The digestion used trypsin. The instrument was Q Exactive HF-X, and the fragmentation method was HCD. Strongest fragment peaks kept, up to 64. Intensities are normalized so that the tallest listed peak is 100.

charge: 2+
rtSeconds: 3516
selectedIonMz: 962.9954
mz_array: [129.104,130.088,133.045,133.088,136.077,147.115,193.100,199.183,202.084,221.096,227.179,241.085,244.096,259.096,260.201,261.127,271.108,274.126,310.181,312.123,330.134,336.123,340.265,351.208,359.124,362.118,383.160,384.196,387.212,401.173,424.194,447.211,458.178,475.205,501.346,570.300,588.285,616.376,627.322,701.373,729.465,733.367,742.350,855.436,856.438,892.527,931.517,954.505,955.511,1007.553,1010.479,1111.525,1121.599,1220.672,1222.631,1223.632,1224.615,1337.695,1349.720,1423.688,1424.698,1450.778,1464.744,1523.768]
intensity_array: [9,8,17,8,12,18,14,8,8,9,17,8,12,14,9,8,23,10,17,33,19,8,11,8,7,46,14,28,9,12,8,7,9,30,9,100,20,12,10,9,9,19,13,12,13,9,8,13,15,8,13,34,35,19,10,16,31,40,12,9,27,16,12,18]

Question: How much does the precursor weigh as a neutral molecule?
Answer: Computed: 1923.976 Da. Method: (m/z − 1.00728) × 2.

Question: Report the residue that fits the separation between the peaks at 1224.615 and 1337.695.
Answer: It works out to 113.080, which fits leucine or isoleucine (L/I) (residue mass 113.084).

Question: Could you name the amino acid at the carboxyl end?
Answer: Lysine, i.e. K.

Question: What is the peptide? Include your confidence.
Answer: SNC[Carbamidomethyl]LILLTNYYPYYK
Estimated confidence: 0.99
Could also be: none in contention

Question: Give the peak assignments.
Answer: y1-18 (129.104); y1-17 (130.088); immonium C(cam) (133.045); immonium Y (136.077); y1 (147.115); int(LI-28) (199.183); b2 (202.084); int(LI) (227.179); int(YP) (261.127); int(C[Carbamidomethyl]L) (274.126); y2 (310.181); int(LIL) (340.265); b3 (362.118); int(C[Carbamidomethyl]LI) (387.212); int(YYP) (424.194); a4 (447.211); b4-17 (458.178); b4 (475.205); y4 (570.300); b5 (588.285); b6 (701.373); y5 (733.367); y7 (1010.479); y8 (1111.525); y9 (1224.615); y10 (1337.695); y11 (1450.778)

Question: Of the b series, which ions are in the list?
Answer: b2, b3, b4, b5 and b6.

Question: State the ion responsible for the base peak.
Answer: m/z 570.300 represents y4, namely the last 4 residues (PYYK), charge 1+.

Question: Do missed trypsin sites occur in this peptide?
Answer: Zero.

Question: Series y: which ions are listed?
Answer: y1, y2, y4, y5, y7, y8, y9, y10 and y11.